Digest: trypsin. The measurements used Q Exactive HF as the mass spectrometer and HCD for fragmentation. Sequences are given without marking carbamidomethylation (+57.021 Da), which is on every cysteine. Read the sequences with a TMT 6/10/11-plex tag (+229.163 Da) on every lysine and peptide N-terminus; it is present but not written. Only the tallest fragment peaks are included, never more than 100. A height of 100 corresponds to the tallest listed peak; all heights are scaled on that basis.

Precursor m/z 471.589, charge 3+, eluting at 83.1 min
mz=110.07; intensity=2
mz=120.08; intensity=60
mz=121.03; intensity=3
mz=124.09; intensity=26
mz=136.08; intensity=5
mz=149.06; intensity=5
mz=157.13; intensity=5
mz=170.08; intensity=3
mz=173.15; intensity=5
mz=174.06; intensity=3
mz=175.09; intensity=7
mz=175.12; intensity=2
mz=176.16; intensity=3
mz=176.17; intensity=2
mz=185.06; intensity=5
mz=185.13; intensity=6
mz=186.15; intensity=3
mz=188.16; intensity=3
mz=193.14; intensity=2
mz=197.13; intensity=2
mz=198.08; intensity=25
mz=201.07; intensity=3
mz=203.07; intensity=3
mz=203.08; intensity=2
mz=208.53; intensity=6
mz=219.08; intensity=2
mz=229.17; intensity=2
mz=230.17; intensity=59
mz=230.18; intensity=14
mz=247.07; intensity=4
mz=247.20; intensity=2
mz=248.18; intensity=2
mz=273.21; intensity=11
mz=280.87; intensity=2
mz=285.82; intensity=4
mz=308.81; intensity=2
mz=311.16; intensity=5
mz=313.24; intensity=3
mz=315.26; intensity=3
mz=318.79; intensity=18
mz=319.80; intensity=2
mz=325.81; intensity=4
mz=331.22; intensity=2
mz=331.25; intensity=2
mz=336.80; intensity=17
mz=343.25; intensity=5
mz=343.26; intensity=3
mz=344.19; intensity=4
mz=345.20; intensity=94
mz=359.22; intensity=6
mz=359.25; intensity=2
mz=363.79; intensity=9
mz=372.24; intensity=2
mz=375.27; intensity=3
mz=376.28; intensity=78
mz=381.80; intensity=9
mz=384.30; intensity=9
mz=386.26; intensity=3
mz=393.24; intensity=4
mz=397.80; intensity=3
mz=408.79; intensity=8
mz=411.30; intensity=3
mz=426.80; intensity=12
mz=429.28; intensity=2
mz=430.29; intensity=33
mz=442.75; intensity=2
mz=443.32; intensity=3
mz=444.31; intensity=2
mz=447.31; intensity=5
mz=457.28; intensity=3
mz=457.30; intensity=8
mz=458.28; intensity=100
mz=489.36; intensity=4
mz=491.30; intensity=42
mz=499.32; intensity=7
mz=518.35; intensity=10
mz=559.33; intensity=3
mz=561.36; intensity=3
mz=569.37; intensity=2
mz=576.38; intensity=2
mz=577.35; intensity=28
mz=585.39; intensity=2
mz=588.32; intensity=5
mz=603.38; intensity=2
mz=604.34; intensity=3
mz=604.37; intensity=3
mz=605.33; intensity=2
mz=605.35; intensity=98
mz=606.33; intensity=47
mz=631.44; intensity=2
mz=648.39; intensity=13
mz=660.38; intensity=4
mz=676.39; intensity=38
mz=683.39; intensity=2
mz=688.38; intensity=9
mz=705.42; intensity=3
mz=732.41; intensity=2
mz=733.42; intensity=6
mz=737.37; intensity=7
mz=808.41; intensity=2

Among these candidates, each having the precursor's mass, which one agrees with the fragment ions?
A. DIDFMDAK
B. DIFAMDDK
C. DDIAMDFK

Pick B, DIFAMDDK. Series b and y, matched ions: 4 for A, 9 for B and 2 for C.

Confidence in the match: almost certain
Fragment ions: 120.08: immonium F, 175.09: int. AM-CO, 203.08: int. AM, 219.08: int. MD-CO, 230.17: whole tag, 247.07: int. MD, 345.20: b1, 359.25: y1-NH3, 376.28: y1, 430.29: a2, 458.28: b2, 491.30: y2, 577.35: a3, 588.32: y3-H2O, 605.35: b3, 606.33: y3, 648.39: a4, 676.39: b4, 737.37: y4, 808.41: y5